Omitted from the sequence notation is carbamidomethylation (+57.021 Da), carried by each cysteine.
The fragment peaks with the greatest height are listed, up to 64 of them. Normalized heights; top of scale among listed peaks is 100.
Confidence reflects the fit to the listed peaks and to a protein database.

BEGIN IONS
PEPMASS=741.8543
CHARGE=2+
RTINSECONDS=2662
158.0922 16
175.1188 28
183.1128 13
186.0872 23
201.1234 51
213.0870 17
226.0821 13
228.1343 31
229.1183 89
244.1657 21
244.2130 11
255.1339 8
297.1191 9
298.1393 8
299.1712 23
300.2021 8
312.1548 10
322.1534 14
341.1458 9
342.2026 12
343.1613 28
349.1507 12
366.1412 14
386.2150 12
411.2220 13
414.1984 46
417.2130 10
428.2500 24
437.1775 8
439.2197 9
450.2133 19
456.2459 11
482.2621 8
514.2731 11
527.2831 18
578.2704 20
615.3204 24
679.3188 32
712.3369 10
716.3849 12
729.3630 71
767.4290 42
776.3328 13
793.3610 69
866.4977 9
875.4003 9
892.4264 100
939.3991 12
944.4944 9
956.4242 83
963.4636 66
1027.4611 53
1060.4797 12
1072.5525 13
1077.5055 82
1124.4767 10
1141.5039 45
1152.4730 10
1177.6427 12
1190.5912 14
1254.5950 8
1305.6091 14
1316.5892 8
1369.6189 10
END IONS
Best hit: IDINAYNTQQM(+15.99)R (99%)
Error: +0.5 ppm
Intensity explained: 77%
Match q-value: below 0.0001
From protein: Galactose-inhibitable lectin small subunit, putative (EHI_159870, B1N2V4)
Species: Entamoeba histolytica
Stretches of unproven order: none
Fragment ions: [(158.0922, "y1-NH3"), (175.1188, "y1"), (186.0872, "internal-NA"), (201.1234, "a2"), (228.1343, "internal-IN"), (229.1183, "b2"), (299.1712, "internal-INA"), (322.1534, "y2"), (342.2026, "b3"), (343.1613, "internal-DIN"), (349.1507, "internal-NAY"), (386.2150, "y3-CH4SO"), (414.1984, "internal-DINA"), (439.2197, "b4-NH3"), (450.2133, "y3"), (456.2459, "b4"), (514.2731, "y4-CH4SO"), (527.2831, "b5"), (578.2704, "y4"), (615.3204, "y5-CH4SO"), (679.3188, "y5"), (729.3630, "y6-CH4SO"), (776.3328, "y6-NH3"), (793.3610, "y6"), (892.4264, "y7-CH4SO"), (939.3991, "y7-NH3"), (956.4242, "y7"), (963.4636, "y8-CH4SO"), (1027.4611, "y8"), (1077.5055, "y9-CH4SO"), (1124.4767, "y9-NH3"), (1141.5039, "y9"), (1190.5912, "y10-CH4SO"), (1254.5950, "y10"), (1305.6091, "y11-CH4SO"), (1369.6189, "y11")]
Apparently also in the isolation window: QNASAVEESSNDKPAEKPDVVPIEPSPK/4 at m/z 741.37, with y2 244.1657, y4 428.2500, y7 767.4290, y8 866.4977, y11 1177.6427

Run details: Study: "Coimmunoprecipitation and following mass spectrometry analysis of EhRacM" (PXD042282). Organism of origin: Entamoeba histolytica HM-1:IMSS. The peptides come from proteins digested with trypsin. Data were collected on Orbitrap Fusion Lumos.